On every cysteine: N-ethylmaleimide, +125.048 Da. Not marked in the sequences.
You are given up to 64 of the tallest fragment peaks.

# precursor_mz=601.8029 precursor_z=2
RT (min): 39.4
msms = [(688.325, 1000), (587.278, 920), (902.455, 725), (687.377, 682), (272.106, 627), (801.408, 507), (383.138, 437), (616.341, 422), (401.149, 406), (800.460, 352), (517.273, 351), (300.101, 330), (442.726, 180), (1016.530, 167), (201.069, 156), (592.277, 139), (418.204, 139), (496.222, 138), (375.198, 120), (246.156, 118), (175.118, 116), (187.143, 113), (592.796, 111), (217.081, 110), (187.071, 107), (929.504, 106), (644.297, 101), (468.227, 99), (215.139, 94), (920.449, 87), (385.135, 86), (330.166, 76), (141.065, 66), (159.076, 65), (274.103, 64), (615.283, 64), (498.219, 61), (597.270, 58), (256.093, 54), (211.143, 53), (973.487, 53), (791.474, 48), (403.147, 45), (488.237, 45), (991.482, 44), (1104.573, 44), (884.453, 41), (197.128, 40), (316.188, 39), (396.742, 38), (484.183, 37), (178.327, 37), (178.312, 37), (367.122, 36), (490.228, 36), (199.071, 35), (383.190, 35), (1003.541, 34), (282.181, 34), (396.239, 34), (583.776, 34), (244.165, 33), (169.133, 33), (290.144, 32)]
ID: GESELAVVQDR (confidence 99%)
Elemental formula: C49H83N15O20 | Intensity explained: 29% | Bonds covered: 9 of 10 | Residues whose order the peaks leave open: G1-E2
Peaks accounted for: a2 = 159.076 | y1 = 175.118 | b2 = 187.071 | b3-18 = 256.093 | b3 = 274.103 | y2 = 290.144 | internal-SEL = 330.166 | b4-18 = 385.135 | b4 = 403.147 | y3 = 418.204 | b5-18 = 498.219 | y4 = 517.273 | parent-18^2+ = 592.796 | y5 = 616.341 | y6 = 687.377 | y7 = 800.460 | y8 = 929.504 | y9 = 1016.530
Probably mixed in: CATITPDEAR (2+), giving y2 = 246.156 | b2 = 300.101 | y3 = 375.198 | b3 = 401.149 | y4 = 490.228 | y5 = 587.278 | b5 = 615.283 | y6 = 688.325 | y7 = 801.408 | y8 = 902.455

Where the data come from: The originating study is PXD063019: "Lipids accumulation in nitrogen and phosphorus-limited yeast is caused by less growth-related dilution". Organisms in this study: Yarrowia lipolytica and Rhodotorula toruloides. The proteins had been digested by trypsin. MS/MS fragmentation: HCD.